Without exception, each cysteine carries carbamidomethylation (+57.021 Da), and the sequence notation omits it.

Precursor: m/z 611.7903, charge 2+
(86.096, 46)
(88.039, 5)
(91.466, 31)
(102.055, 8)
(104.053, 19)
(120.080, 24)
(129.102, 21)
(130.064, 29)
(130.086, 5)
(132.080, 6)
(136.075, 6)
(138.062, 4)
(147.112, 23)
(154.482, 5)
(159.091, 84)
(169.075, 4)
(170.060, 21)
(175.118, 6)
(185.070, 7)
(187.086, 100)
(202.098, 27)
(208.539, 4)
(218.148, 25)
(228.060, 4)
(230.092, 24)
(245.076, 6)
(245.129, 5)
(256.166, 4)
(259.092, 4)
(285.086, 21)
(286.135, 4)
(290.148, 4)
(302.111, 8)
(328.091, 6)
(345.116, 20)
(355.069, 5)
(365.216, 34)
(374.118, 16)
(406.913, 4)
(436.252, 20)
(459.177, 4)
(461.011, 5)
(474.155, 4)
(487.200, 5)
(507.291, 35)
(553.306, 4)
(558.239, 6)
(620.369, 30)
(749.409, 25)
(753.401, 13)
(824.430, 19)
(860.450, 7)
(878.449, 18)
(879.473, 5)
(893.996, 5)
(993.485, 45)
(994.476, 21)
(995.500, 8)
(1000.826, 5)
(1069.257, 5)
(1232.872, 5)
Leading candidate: (+43.01)-WDEELAAFAK (moderate, 80%)
Precursor neutral mass: 1221.566 Da
Identified fragments: 147.11 (y1), 218.15 (y2), 365.22 (y3), 436.25 (y4), 507.29 (y5), 620.37 (y6), 749.41 (y7), 878.45 (y8), 993.49 (y9), 230.09 (b1), 345.12 (b2), 474.16 (b3), 129.10 (y1-H2O), 130.09 (y1-NH3), 860.45 (y8-H2O), 202.10 (a1), 245.08 (DE internal), 256.17 (LAA internal), 259.09 (EE internal), 290.15 (AAF internal), 374.12 (DEE internal), 487.20 (DEEL internal), 86.10 (Imm-L/I), 88.04 (Imm-D), 102.06 (Imm-E), 120.08 (Imm-F), 159.09 (Imm-W)

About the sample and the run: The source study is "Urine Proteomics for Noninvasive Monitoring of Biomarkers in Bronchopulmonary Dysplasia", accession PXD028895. The material is from Homo sapiens. Digestion was done with trypsin. Mass spectrometer: Q Exactive. Fragmentation method: HCD.